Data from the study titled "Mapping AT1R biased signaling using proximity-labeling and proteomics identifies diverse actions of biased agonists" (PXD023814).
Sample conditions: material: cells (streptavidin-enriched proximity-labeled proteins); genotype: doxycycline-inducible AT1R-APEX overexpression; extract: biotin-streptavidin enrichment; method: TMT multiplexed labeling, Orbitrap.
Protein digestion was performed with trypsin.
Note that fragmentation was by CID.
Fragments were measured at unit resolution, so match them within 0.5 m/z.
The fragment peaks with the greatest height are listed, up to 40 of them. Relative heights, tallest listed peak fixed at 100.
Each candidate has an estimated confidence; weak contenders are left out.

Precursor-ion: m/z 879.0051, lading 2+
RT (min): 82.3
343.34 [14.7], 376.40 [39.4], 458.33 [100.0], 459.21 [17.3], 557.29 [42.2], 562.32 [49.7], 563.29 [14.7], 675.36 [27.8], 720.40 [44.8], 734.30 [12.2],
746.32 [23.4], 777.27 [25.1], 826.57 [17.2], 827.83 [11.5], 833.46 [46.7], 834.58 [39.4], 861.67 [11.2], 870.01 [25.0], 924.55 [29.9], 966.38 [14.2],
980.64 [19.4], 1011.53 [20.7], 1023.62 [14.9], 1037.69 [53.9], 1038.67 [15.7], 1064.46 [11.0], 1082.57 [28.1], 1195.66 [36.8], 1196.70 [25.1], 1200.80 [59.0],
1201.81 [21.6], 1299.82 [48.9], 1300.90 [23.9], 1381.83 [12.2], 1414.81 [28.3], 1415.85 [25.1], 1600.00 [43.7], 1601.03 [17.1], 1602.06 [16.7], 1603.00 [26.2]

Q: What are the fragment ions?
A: [(376.40, "y1 +K[+229.1629]"), (562.32, "y2 +W"), (675.36, "y3 +L"), (746.32, "y4 +A"), (833.46, "y5 +S"), (980.64, "y6 +F"), (1037.69, "y7 +G"), (1200.80, "y8 +Y"), (1299.82, "y9 +V"), (1414.81, "y10 +D"), (343.34, "b1 +[+229.1629]-I"), (458.33, "b2 +D"), (557.29, "b3 +V"), (720.40, "b4 +Y"), (777.27, "b5 +G"), (924.55, "b6 +F"), (1011.53, "b7 +S"), (1082.57, "b8 +A"), (1195.66, "b9 +L"), (1381.83, "b10 +W"), (1064.46, "b8-H2O"), (870.01, "p-H2O^2"), (459.21, "b2 M+1"), (563.29, "y2 M+1"), (1038.67, "y7 M+1"), (1196.70, "b9 M+1"), (1201.81, "y8 M+1"), (1300.90, "y9 M+1"), (1415.85, "y10 M+1")]

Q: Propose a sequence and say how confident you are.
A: [+229.1629]-IDVYGFSALWK[+229.1629] 0.99